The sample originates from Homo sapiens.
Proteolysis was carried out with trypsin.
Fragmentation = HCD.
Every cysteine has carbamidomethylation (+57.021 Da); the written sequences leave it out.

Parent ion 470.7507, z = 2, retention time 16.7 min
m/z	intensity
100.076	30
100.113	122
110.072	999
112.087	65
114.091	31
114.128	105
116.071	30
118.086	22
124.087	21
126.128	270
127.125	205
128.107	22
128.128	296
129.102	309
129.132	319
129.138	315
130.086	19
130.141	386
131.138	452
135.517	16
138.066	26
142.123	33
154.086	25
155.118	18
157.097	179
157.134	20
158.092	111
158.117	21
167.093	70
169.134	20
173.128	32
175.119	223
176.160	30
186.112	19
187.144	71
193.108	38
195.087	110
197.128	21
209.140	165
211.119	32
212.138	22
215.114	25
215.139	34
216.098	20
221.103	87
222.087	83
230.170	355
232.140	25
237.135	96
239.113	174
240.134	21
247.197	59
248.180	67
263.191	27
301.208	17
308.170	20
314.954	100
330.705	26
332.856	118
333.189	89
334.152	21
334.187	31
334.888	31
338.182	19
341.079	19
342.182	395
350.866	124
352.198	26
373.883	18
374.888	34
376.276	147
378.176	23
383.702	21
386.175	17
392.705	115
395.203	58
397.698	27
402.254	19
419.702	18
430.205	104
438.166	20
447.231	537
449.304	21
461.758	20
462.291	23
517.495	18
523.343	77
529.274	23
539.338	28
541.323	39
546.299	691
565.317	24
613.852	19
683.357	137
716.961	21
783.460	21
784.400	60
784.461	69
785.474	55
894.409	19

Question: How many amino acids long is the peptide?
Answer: Length: 8 residues.

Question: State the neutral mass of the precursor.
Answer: From (m/z − 1.00728) × 2 we get 939.487 Da.

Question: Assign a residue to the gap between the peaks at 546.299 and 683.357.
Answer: The residue mass of histidine (H) is 137.059, which matches the gap of 137.058.

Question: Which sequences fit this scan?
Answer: (+43.01)-LTHVNTGR (99%)

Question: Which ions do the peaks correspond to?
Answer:
ion	m/z
H immonium	110.072
R-NH3 immonium	112.087
a1+	129.102
b1+	157.097
y1-NH3+	158.092
y1+	175.119
internal HV-CO	209.140
internal TH-CO	211.119
y2-NH3+	215.114
internal NT	216.098
internal TH-H2O	221.103
y2+	232.140
internal HV	237.135
internal TH	239.113
b2-H2O+	240.134
y3+	333.189
internal THV	338.182
y6++	342.182
y7++	392.705
b3+	395.203
y4-NH3+	430.205
y4+	447.231
y5-NH3+	529.274
y5+	546.299
y6+	683.357
y7+	784.400

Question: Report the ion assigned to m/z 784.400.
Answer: The peak at m/z 784.400 comes from y7+, that is, the last 7 residues (THVNTGR), charge 1+.